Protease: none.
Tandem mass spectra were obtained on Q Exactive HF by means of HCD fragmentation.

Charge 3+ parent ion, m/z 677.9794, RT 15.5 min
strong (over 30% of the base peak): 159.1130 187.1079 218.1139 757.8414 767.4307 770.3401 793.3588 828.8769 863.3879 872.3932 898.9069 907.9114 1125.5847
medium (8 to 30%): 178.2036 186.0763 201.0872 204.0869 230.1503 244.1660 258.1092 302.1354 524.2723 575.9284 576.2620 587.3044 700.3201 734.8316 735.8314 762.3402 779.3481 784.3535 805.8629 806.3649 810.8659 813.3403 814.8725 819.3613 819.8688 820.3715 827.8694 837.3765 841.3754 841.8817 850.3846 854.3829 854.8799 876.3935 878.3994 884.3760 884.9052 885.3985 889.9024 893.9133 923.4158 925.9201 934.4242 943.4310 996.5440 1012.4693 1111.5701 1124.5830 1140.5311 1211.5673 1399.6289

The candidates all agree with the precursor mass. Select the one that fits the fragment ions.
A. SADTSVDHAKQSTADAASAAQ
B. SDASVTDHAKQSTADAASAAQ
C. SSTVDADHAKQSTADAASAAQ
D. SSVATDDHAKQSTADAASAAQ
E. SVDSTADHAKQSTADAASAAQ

Select E (SVDSTADHAKQSTADAASAAQ). Ion types: b and y; matched: 13 for A, 13 for B, 13 for C, 13 for D and 15 for E.

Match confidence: confident, 99%
Assigned peaks: 159.11 is a2 | 187.11 is b2 | 201.09 is y2-NH3 | 218.11 is y2 | 258.11 is ADA internal | 302.14 is b3 | 700.32 is b14²⁺ | 757.84 is b15²⁺ | 784.35 is b16-H2O²⁺ | 793.36 is b16²⁺ | 813.34 is b8 | 819.87 is b17-H2O²⁺ | 820.37 is b17-NH3²⁺ | 828.88 is b17²⁺ | 863.39 is b18-H2O²⁺ | 872.39 is b18²⁺ | 884.38 is b9 | 898.91 is b19-H2O²⁺ | 907.91 is b19²⁺ | 923.42 is y19²⁺ | 934.42 is b20-H2O²⁺ | 943.43 is b20²⁺ | 1012.47 is b10 | 1140.53 is b11